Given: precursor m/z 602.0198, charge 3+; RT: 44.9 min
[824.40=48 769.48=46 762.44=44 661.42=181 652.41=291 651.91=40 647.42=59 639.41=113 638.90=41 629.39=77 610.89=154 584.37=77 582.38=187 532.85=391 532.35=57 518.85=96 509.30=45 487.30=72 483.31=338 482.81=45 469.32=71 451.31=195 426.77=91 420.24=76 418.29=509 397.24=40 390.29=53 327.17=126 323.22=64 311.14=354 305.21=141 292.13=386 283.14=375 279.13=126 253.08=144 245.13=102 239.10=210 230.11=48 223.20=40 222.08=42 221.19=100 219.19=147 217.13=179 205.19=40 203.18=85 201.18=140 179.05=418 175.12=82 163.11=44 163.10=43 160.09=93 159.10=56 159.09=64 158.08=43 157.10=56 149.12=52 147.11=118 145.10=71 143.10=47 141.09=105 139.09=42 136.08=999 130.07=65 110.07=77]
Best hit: [+304.2054]-DK[+304.2054]LVVGTPFYG
Confidence in the match: 99%
Modifications: an iTRAQ 8-plex tag on the N-terminus and an iTRAQ 8-plex tag on K2
Theoretical neutral mass: 1803.0392 Da
Mass error: -0.9 ppm
Intensity explained: 33%
Bonds covered: 8 of 10
Precursor neutral mass: 1803.038 Da
Termini: one end was not made by the enzyme
Order not shown by the fragments: P8-F9, Y10-G11
Identified fragments: y2 +YG at 239.10, b1 +[+304.2054]-D at 420.24, b2^2 +K[+304.2054] at 426.77, b3^2 +L at 483.31, b4^2 +V at 532.85, b5^2 +V at 582.38, b6^2 +G at 610.89, b7^2 +T at 661.42, b7-H2O^2 at 652.41, Imm-Y at 136.08

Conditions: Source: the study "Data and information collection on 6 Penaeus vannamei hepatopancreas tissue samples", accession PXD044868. The specimen is from Penaeus vannamei. Hepatopancreas protein extraction, iTRAQ labelling of pooled subgroups (3 per group), LC-MS/MS on a Q Exactive HF. Experimental condition: material: hepatopancreas; treatment: white spot syndrome virus infection; time: 12 h post infection. Proteolytic enzyme: trypsin. Recorded on Q Exactive HF.